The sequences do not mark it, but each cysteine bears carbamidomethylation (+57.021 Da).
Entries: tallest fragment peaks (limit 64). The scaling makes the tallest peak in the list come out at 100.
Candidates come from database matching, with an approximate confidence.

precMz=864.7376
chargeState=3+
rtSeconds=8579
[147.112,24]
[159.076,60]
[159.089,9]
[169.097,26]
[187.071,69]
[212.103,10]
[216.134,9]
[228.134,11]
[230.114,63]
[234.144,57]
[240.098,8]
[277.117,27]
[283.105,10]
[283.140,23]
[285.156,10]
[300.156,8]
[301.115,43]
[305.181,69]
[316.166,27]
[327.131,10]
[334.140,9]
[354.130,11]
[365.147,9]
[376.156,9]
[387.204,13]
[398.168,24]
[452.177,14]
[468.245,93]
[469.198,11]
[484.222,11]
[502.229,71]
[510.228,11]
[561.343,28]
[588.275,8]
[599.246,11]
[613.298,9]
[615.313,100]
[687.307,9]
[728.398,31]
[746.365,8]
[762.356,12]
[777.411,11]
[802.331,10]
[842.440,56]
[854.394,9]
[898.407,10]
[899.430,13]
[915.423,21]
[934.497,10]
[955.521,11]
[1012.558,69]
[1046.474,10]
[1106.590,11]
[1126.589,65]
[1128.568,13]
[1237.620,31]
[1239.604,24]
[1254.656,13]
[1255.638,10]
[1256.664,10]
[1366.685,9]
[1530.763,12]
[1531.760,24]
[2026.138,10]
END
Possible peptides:
#1 DANPAFADLM[Oxidation]FEQNGLNLFYASK: confident, 99%
Mods: oxidation on M10 | Molecular formula: C117H170N28O37S | Intensity explained: 77% | Bonds covered: 19 of 22 | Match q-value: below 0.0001 | Source protein: Major outer membrane protein (Bd0427, Q6MQN4) | Protein positions: 102-124 | Protein's organism: Bdellovibrio bacteriovorus | Neutral mass: 2591.191 Da | Residues the ladder does not order: D1-A2, F6-A7, F11-E12
Fragment ions:
y1: 147.11
a2: 159.08
internal PA: 169.10
b2: 187.07
internal NP: 212.10
y2-H2O: 216.13
internal LN: 228.13
y2: 234.14
internal FE: 277.12
b3-H2O: 283.11
internal ANP: 283.14
internal NGL: 285.16
internal ADL: 300.16
b3: 301.12
y3: 305.18
internal PAF: 316.17
internal FAD: 334.14
internal DLM[Oxidation]: 376.16
internal PAFA: 387.20
b4: 398.17
b5-NH3: 452.18
y4: 468.25
b5: 469.20
internal PAFAD: 502.23
b6-NH3: 599.25
y5: 615.31
b7: 687.31
y6: 728.40
b8: 802.33
y7: 842.44
b9-NH3: 898.41
b9: 915.42
y8: 955.52
y9: 1012.56
y10: 1126.59
y11-NH3: 1237.62
y11: 1254.66
y12-NH3: 1366.69
y13: 1530.76

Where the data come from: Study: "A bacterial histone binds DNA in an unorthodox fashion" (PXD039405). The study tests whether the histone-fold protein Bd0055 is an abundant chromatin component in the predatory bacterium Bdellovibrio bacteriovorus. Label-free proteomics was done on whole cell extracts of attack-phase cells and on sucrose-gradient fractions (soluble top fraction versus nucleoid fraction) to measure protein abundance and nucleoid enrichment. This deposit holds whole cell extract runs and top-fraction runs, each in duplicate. Conditions of this sample: organism: Bdellovibrio bacteriovorus; material: cells; extract: whole cell extract; method: Q Exactive, HCD, 120 min gradient. For digestion, trypsin was used. Fragmentation method: HCD.